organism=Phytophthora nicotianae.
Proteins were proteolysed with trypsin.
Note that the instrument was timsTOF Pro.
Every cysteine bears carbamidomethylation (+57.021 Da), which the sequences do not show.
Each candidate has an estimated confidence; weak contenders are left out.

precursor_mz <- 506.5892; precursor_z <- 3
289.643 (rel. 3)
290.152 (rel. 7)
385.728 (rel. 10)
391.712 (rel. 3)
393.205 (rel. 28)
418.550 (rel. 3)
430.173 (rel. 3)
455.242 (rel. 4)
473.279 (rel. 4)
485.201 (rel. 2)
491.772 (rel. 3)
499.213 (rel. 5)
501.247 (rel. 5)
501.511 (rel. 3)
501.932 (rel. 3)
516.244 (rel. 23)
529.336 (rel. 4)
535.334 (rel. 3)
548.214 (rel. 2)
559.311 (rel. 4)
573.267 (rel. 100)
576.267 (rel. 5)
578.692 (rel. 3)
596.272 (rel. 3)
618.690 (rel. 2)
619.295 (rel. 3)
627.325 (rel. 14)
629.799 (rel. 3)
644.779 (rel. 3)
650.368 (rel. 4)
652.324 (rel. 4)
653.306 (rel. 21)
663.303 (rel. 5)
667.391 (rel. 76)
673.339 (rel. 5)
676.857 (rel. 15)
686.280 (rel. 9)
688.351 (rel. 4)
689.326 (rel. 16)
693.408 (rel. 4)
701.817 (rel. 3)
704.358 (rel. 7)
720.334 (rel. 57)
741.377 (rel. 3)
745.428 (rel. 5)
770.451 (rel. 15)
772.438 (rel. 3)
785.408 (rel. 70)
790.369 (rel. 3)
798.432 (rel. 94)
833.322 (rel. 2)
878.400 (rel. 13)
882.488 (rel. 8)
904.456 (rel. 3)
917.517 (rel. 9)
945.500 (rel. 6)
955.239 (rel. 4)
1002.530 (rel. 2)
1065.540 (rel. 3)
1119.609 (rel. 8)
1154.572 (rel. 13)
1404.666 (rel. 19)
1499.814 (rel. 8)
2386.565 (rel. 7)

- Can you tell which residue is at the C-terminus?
  Arginine, symbol R.

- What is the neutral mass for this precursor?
  1516.746 Da, the result of (m/z minus 1.00728) times 3.

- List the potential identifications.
  IVRPSNMFGPEDR
Estimated probability: 99%

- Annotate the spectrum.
  499.213,y4-NH3+
516.244,y4+
535.334,b5-H2O+
573.267,y5+
650.368,b6-NH3+
653.306,y11++
667.391,b6+
720.334,y6+
798.432,b7+
945.500,b8+
1002.530,b9+
1404.666,y12+

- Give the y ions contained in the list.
  y4, y5, y6, y11 and y12.

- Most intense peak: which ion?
  It is y5+ at m/z 573.267: the last 5 residues (GPEDR), charge 1+.

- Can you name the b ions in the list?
  b6, b7, b8 and b9.

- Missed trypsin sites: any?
  Missed sites: 0.